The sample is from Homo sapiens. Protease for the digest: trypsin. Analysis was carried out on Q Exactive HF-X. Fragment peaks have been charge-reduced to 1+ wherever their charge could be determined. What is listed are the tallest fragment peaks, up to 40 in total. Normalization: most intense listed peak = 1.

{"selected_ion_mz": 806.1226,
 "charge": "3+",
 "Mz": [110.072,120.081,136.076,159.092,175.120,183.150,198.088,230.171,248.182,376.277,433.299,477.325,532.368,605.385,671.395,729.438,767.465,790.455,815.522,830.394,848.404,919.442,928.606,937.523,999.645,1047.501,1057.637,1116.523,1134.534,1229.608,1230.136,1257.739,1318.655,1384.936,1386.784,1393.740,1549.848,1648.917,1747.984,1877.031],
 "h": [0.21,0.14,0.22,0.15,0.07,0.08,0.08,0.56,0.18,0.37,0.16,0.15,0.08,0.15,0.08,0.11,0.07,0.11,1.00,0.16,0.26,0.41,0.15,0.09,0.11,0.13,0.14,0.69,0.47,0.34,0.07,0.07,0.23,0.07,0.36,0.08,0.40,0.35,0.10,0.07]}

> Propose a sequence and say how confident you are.
#1 [TMT6plex]-M[Oxidation]PSESAAQSLAVALPLQTK[TMT6plex]	99%

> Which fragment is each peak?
{"y5+": 815.522, "b9-H2O+": 1116.523, "intact tag": 230.171, "b9+": 1134.534, "b7+": 919.442, "y1+": 376.277, "b10-H2O+": 1229.608, "b6+": 848.404, "b11+": 1318.655, "b6-H2O+": 830.394, "y2+": 477.325, "y6+": 928.606, "y3+": 605.385, "b8+": 1047.501, "y7+": 999.645, "b16-CH4SO+": 1747.984}

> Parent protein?
Pleiotropic regulator 1 (PLRG1, O43660), residues 117 to 135.

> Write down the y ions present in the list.
y1, y2, y3, y5, y6 and y7.

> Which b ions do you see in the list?
b6, b7, b8, b9 and b11.